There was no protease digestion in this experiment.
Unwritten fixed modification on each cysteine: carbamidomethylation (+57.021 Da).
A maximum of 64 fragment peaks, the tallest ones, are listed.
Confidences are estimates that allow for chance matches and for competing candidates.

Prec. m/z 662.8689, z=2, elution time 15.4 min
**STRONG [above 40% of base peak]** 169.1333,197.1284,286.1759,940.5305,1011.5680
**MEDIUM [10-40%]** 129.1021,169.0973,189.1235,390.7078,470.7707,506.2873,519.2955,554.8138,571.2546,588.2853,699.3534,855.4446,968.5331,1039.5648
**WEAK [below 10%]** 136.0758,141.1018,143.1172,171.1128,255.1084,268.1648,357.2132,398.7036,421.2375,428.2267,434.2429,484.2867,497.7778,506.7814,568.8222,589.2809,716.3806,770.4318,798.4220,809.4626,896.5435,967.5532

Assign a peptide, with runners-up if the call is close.
DRANNKVGLAPVA (confidence 99%)

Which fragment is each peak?
189.1235 [y2]; 286.1759 [y3]; 357.2132 [y4]; 571.2546 [b5]; 699.3534 [b6]; 798.4220 [b7]; 855.4446 [b8]; 428.2267 [b8(2+)]; 968.5331 [b9]; 1039.5648 [b10]; 171.1128 [y2-H2O]; 268.1648 [y3-H2O]; 255.1084 [b2-NH3]; 390.7078 [b7-H2O(2+)]; 770.4318 [a7]; 940.5305 [a9]; 1011.5680 [a10]

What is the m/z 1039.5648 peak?
m/z 1039.5648 is b10: the first 10 residues (DRANNKVGLA), charge 1+.

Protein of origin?
Pepsin A (PGA, P00791, Sus scrofa), residues 373 to 385.

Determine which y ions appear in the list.
y2, y3 and y4.